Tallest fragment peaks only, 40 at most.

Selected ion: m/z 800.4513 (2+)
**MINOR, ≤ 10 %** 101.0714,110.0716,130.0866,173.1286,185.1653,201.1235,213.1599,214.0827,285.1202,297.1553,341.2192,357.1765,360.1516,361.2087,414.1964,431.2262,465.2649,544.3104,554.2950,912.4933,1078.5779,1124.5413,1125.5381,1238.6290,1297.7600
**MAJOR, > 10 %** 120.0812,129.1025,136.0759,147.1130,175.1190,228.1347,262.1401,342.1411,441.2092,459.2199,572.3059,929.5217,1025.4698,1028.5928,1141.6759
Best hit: SGSAGVIVPPVGYLQR (0.90)
PTMs: none
Molecular formula: C72H118N20O21
Calculated mass: 1598.8780 Da
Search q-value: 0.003
Peptide ends: one end was not made by the enzyme
Residues the ladder does not order: S1-A4, P9-Q15
Interpreted peaks: 175.12 is y1+, 929.52 is y8+, 465.26 is y8++, 1028.59 is y9+, 1141.68 is y10+, 1297.76 is y12+, 360.15 is b5+, 459.22 is b6+, 572.31 is b7+, 912.49 is y8-NH3+, 214.08 is b3-H2O+, 285.12 is b4-H2O+, 342.14 is b5-H2O+, 441.21 is b6-H2O+, 554.30 is b7-H2O+, 431.23 is a6+, 544.31 is a7+, 185.17 is internal VI-CO, 213.16 is internal VI, 228.13 is internal AGV, 341.22 is internal AGVI, 101.07 is immonium Q, 136.08 is immonium Y

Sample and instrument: Enzymatic digestion was performed using trypsin. The instrument in this experiment was Q Exactive.